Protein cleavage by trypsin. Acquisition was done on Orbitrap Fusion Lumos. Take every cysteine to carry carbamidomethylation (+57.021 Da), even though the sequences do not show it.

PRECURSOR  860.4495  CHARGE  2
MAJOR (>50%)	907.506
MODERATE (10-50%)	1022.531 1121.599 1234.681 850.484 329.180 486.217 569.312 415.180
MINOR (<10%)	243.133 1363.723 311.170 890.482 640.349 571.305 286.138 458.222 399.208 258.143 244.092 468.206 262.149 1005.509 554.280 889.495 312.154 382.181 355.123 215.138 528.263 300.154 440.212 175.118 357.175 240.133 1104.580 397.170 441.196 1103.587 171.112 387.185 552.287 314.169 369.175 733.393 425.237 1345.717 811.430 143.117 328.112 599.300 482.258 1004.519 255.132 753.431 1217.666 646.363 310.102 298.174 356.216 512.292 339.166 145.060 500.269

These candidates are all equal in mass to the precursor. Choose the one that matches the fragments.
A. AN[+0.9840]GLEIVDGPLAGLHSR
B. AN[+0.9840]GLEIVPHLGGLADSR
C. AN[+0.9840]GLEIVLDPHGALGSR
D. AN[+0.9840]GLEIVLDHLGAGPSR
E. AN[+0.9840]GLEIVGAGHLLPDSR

AN[+0.9840]GLEIVDGPLAGLHSR, labeled A.

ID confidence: 0.95
Assignments:
y1 +R: 175.118
y2 +S: 262.149
y3 +H: 399.208
y4 +L: 512.292
y5 +G: 569.312
y6 +A: 640.349
y7 +L: 753.431
y8 +P: 850.484
y9 +G: 907.506
y10 +D: 1022.531
y11 +V: 1121.599
y12 +I: 1234.681
y13 +E: 1363.723
b3 +AN[+0.9840]G: 244.092
b4 +L: 357.175
b5 +E: 486.217
b6 +I: 599.300
y3-NH3: 382.181
y5-NH3: 552.287
y9-H2O: 889.495
y9-NH3: 890.482
y10-H2O: 1004.519
y10-NH3: 1005.509
y11-H2O: 1103.587
y11-NH3: 1104.580
y12-NH3: 1217.666
y13-H2O: 1345.717
b4-H2O: 339.166
b5-H2O: 468.206
a4: 329.180
a5: 458.222
a6: 571.305
int. GL-CO: 143.117
int. GL: 171.112
int. LE-CO: 215.138
int. LE: 243.133
int. N[+0.9840]GL: 286.138
int. GLE: 300.154
int. LEI: 356.216
int. VDGP: 369.175
int. N[+0.9840]GLE: 415.180